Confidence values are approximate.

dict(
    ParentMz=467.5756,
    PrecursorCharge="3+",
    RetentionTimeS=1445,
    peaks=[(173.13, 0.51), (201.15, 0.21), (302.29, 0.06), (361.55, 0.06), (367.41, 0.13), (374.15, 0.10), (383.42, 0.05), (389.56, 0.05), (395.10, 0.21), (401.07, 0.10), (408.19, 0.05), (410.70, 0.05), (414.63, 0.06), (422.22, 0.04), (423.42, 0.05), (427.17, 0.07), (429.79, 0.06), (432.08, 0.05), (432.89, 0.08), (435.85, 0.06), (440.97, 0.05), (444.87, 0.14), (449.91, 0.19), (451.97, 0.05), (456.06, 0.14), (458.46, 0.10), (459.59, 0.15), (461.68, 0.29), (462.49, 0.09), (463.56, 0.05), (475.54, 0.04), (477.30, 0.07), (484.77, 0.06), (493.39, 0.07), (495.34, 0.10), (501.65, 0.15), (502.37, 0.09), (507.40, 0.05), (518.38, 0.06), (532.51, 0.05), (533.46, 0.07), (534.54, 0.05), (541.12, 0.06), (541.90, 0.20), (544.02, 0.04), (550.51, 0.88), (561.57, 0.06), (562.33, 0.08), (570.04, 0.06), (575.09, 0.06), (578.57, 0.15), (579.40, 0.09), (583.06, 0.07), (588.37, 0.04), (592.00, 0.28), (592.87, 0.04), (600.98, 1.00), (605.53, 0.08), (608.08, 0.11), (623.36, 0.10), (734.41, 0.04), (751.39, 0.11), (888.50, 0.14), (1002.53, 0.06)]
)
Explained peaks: y11^2 = 600.98, y10^2 = 550.51, a2 = 173.13, parent-H2O^3 = 461.68, y11-H2O^2 = 592.00, b2 = 201.15, y9^2 = 501.65, y8 = 888.50, y8^2 or b8-H2O^2 = 444.87, y7-H2O^2 or y10^3 = 367.41, y7 = 751.39, y6 = 623.36, y5 = 495.34, y11^3 = 401.07, y5-H2O = 477.30, b3 = 302.29, y9 = 1002.53, y4 = 408.19, y7-NH3 = 734.41
Possible peptides:
1. SLTPNHQKSSSSK: 99%
Molecular formula: C57H97N19O22 | Share of listed intensity explained: 56% | Measured neutral mass: 1399.705 Da | Residues the ladder does not order: S1-L2, S10-K13

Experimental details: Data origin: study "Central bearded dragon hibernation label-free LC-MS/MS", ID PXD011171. The sample was sourced from Pogona vitticeps. Digestion of the proteins employed trypsin. Spectra were acquired on Orbitrap Fusion Lumos. Fragment masses are of low resolution, good to about 0.5 m/z.